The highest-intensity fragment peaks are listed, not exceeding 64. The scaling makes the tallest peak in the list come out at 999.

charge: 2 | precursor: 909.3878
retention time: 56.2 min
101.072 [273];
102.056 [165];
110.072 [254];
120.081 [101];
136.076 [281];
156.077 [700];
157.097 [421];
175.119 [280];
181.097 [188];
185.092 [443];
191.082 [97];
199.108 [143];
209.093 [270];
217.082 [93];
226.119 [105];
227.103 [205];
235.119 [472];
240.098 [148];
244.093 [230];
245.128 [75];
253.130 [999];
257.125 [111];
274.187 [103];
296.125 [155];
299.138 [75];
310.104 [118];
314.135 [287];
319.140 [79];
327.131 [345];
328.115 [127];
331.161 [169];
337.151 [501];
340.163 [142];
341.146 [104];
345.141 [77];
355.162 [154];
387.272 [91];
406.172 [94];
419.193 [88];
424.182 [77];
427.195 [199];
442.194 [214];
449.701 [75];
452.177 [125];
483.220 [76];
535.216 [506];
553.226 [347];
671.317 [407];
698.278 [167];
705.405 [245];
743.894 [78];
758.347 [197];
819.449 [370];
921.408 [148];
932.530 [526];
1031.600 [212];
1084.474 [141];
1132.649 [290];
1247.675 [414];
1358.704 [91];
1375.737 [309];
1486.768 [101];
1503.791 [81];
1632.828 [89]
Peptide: EPQDTYYYSPFSSPH
Certainty: secure
Runners-up: none in contention
Molecular formula: C84H108N18O28
Precursor error: +1.7 ppm
Matched intensity: 49%
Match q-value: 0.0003
Peptide ends: one end was not made by the enzyme
Ion assignments:
101.072 [273] (immonium Q);
102.056 [165] (a1);
110.072 [254] (immonium H);
120.081 [101] (immonium F);
136.076 [281] (immonium Y);
156.077 [700] (y1);
157.097 [421] (?);
175.119 [280] (?);
181.097 [188] (?);
185.092 [443] (?);
191.082 [97] (?);
199.108 [143] (a2);
209.093 [270] (b2-H2O);
217.082 [93] (?);
226.119 [105] (?);
227.103 [205] (b2);
235.119 [472] (y2-H2O);
240.098 [148] (?);
244.093 [230] (?);
245.128 [75] (?);
253.130 [999] (y2);
257.125 [111] (?);
274.187 [103] (?);
296.125 [155] (?);
299.138 [75] (?);
310.104 [118] (?);
314.135 [287] (?);
319.140 [79] (?);
327.131 [345] (int. QDT-H2O);
328.115 [127] (?);
331.161 [169] (?);
337.151 [501] (b3-H2O);
340.163 [142] (y3);
341.146 [104] (int. PQD);
345.141 [77] (int. QDT);
355.162 [154] (b3);
387.272 [91] (?);
406.172 [94] (?);
419.193 [88] (int. SPFS);
424.182 [77] (?);
427.195 [199] (y4);
442.194 [214] (int. PQDT);
449.701 [75] (?);
452.177 [125] (b4-H2O);
483.220 [76] (?);
535.216 [506] (?);
553.226 [347] (b5-H2O);
671.317 [407] (y6);
698.278 [167] (?);
705.405 [245] (?);
743.894 [78] (?);
758.347 [197] (y7);
819.449 [370] (?);
921.408 [148] (y8);
932.530 [526] (?);
1031.600 [212] (?);
1084.474 [141] (y9);
1132.649 [290] (?);
1247.675 [414] (?);
1358.704 [91] (?);
1375.737 [309] (?);
1486.768 [101] (?);
1503.791 [81] (?);
1632.828 [89] (?)

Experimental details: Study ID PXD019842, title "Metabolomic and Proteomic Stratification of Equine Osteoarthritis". Organism: Equus caballus. Sample conditions: material: synovial fluid; extract: ProteoMiner depleted. The protease here was trypsin. Which instrument? Q Exactive.